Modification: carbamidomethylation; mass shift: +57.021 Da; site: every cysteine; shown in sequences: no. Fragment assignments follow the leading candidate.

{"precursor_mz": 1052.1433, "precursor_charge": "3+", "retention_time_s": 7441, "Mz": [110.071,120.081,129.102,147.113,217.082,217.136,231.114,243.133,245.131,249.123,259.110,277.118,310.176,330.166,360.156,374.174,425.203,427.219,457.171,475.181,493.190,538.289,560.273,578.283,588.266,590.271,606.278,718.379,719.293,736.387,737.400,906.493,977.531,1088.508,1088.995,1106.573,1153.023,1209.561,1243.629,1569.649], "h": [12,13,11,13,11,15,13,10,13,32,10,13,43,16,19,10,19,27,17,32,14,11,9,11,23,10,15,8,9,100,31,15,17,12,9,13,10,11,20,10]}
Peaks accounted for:
ion	m/z
y1	147.113
y2	310.176
y3	425.203
y4	538.289
y6	736.387
y8	906.493
y9	977.531
y10	1106.573
y11	1243.629
y20 2+	1153.023
y21 2+	1209.561
b2	277.118
b4	493.190
b5	606.278
y1-H2O	129.102
y6-H2O	718.379
b2-H2O	259.110
b3-H2O	360.156
b4-H2O	475.181
b5-H2O	588.266
a2	249.123
a5	578.283
TD internal	217.082
LM-CO internal	217.136
IE internal	243.133
LM internal	245.131
TDL internal	330.166
MIE internal	374.174
PTLD internal	427.219
H immonium	110.071
F immonium	120.081
Potential peptides:
#1 EFTDLMIEMEDQTNDVHEAGIPTLDYK: firm, 99%
Mods: none | Formula: C136H208N32O50S2 | Matched intensity: 83% | Backbone bonds with an ion: 14 of 26 | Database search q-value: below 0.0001 | Order taken from the database: E1-F2, T3-D4, E8-V16, G20-I21, P22-T23

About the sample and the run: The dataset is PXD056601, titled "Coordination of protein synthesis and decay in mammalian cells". Origin (species): Mus musculus. The proteins had been digested by trypsin. The fragmentation method was HCD, and the measurements were made on Orbitrap Exploris 480.